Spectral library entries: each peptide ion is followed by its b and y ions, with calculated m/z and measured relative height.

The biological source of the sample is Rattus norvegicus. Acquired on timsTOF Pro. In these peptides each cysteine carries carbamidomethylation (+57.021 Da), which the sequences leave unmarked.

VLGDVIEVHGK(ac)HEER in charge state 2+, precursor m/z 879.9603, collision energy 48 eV
{270.181, 53} = b(3), {304.162, 55} = y(2), {385.208, 94} = b(4), {433.204, 61} = y(3), {484.277, 91} = b(5),
{570.263, 75} = y(4), {597.361, 26} = b(6), {726.403, 71} = b(7), {740.369, 40} = y(5), {797.390, 100} = y(6),
{825.472, 39} = b(8), {934.449, 76} = y(7), {962.531, 33} = b(9), {1019.552, 39} = b(10), {1033.517, 70} = y(8),
{1162.560, 53} = y(9), {1189.658, 16} = b(11), {1275.644, 14} = y(10), {1326.716, 40} = b(12), {1546.761, 34} = y(13)

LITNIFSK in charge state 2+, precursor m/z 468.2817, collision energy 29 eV
{381.213, 30} = y(3), {442.266, 21} = b(4), {494.297, 29} = y(4), {608.340, 30} = y(5), {709.388, 100} = y(6),
{822.472, 21} = y(7)

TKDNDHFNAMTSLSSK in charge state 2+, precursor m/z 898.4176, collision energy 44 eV
{234.145, 100} = y(2), {434.261, 47} = y(4), {574.247, 55} = b(5), {711.306, 84} = b(6), {753.381, 95} = y(7),
{858.374, 58} = b(7), {1174.495, 39} = b(10)